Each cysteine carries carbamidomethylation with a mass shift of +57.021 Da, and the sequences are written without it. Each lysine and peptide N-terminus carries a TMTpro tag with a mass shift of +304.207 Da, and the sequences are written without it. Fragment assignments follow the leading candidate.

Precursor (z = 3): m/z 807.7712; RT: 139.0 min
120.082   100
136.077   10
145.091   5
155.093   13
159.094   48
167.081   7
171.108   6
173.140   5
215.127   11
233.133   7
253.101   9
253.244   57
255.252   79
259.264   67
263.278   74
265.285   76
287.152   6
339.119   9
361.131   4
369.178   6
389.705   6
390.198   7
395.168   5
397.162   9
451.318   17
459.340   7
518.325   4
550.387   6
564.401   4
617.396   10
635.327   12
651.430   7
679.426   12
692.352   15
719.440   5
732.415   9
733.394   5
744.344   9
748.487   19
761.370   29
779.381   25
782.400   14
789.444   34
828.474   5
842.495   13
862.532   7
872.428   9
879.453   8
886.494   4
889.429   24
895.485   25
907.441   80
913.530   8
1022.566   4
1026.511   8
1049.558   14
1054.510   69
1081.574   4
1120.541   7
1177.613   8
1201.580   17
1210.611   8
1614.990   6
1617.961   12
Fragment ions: 451.318 -> y(1) +K, 564.401 -> y(2) +L, 679.426 -> y(3) +D, 842.495 -> y(4) +Y, 913.530 -> y(5) +A, 635.327 -> y(15) 3+, 518.325 -> b(2) +NV, 617.396 -> b(3) +V, 732.415 -> b(4) +D, 789.444 -> b(5) +G, 886.494 -> b(6) +P, 1049.558 -> b(7) +Y, 1177.613 -> b(9) +AG, 136.077 -> imm. Y
Suggested sequence: NVVDGPYAGVMTAYDLK
ID confidence: 0.90
Competing matches: none
Mods: only the fixed ones | Calculated mass: 2420.2907 Da | Precursor mass error: +0.5 ppm | Share of listed intensity explained: 13% | Bond coverage: 12 of 16 | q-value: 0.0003 | Protein match: Alpha-1,6-mannosylglycoprotein 6-beta-N-acetylglucosaminyltransferase A (MGAT5, P97259) | Protein positions: 67-83

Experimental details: Origin (species): Cricetulus griseus. Recorded for this sample: run type: fraction series; strain: CHO-K1 GS; material: cells; extract: tryptic peptides, high pH reversed-phase fraction; fraction: fraction 3. Protease used: trypsin. Instrument for these spectra: timsTOF Pro.